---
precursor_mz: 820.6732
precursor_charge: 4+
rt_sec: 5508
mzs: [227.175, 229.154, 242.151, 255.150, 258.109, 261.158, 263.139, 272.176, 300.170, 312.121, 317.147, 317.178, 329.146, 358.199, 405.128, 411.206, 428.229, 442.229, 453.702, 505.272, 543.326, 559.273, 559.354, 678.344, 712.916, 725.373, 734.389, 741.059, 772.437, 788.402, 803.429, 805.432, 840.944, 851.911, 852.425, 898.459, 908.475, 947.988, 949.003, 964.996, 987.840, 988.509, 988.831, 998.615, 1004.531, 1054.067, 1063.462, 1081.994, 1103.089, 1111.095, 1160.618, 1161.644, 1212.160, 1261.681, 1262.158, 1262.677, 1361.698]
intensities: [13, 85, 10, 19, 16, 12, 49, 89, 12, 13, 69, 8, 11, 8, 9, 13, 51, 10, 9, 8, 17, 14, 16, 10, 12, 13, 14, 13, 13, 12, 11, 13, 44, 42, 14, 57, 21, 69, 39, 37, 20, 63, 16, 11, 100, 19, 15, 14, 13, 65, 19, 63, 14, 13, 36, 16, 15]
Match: WIQEAETTVNVLVDASHRENALQDSILAR with an M+1 precursor
Chance of being right: 90%
PTMs: none | Formula: C141H228N42O48 | Monoisotopic mass: 3277.6691 Da | Share of listed intensity explained: 44% | Organism: Homo sapiens | Order not shown by the fragments: W1-I2, A5-E6, S16-D24, S25-R29
Marked peaks: 227.175 (internal-IL), 242.151 (internal-IQ), 258.109 (internal-QE), 272.176 (a2), 300.170 (b2), 329.146 (internal-QEA), 411.206 (b3-NH3), 428.229 (b3), 442.229 (internal-IQEA), 559.354 (y5), 741.059 (y20³⁺), 805.432 (y14²⁺), 840.944 (y15²⁺), 898.459 (y16²⁺), 947.988 (y17²⁺), 1004.531 (y18²⁺), 1054.067 (y19²⁺), 1111.095 (y20²⁺), 1160.618 (y21²⁺), 1261.681 (y23²⁺), 1361.698 (y25²⁺)

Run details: Source organism: Homo sapiens. Frozen tissue, N-glycan release, ethanol protein precipitation; urea denaturation, DTT/IAA, Lys-C/trypsin digestion, C18 desalting; nanoAcquity UHPLC with Q Exactive Plus, data-dependent acquisition (top 15), label-free, technical triplicates. Experimental condition: material: lung tissue; clinical group: lung adenocarcinoma tumor; method: nanoLC-MS/MS, Q Exactive Plus, data-dependent, label-free. The protein sample was treated with trypsin for digestion. Fragmented using HCD.